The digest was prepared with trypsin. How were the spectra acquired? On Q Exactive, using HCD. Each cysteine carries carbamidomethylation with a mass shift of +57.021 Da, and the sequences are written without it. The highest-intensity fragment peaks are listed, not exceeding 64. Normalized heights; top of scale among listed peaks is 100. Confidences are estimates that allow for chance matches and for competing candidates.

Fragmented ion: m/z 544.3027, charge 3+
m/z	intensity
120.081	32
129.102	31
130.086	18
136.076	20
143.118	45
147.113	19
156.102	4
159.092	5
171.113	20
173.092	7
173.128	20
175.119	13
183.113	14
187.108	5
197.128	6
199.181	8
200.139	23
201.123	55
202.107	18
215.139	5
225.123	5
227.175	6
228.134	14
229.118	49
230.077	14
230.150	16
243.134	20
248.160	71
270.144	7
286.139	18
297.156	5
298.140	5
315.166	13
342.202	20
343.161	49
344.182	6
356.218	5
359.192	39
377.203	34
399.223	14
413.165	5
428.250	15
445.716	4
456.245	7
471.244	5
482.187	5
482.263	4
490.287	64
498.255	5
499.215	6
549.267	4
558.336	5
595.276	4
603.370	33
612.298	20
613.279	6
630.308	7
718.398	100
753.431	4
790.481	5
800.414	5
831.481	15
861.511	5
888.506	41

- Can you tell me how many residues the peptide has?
  15 residues.

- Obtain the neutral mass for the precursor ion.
  M = (m/z − 1.00728) × 3 = 1629.886 Da.

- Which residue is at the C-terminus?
  It is lysine (K).

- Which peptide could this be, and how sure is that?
  LDNISSLGLDIIETK, 0.99

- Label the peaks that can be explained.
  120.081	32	unknown
129.102	31	y1-H2O
130.086	18	y1-NH3
136.076	20	unknown
143.118	45	int LG-CO
147.113	19	y1
156.102	4	unknown
159.092	5	unknown
171.113	20	int LG
173.092	7	unknown
173.128	20	unknown
175.119	13	unknown
183.113	14	unknown
187.108	5	unknown
197.128	6	unknown
199.181	8	int II-CO
200.139	23	int NI-CO
201.123	55	a2
202.107	18	unknown
215.139	5	int IE-CO
225.123	5	int IE-H2O
227.175	6	int II
228.134	14	int NI
229.118	49	b2
230.077	14	int DN
230.150	16	y2-H2O
243.134	20	int IE
248.160	71	y2
270.144	7	unknown
286.139	18	int GLD
297.156	5	unknown
298.140	5	unknown
315.166	13	a3
342.202	20	int LDI
343.161	49	b3
344.182	6	int IET
356.218	5	int IIE
359.192	39	y3-H2O
377.203	34	y3
399.223	14	int LGLD
413.165	5	unknown
428.250	15	a4
445.716	4	unknown
456.245	7	b4
471.244	5	int DIIE
482.187	5	unknown
482.263	4	unknown
490.287	64	y4
498.255	5	unknown
499.215	6	unknown
549.267	4	unknown
558.336	5	unknown
595.276	4	unknown
603.370	33	y5
612.298	20	b6-H2O
613.279	6	b6-NH3
630.308	7	b6
718.398	100	y6
753.431	4	unknown
790.481	5	unknown
800.414	5	b8
831.481	15	y7
861.511	5	unknown
888.506	41	y8

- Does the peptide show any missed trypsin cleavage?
  None were missed.

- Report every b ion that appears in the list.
  b2, b3, b4, b6 and b8.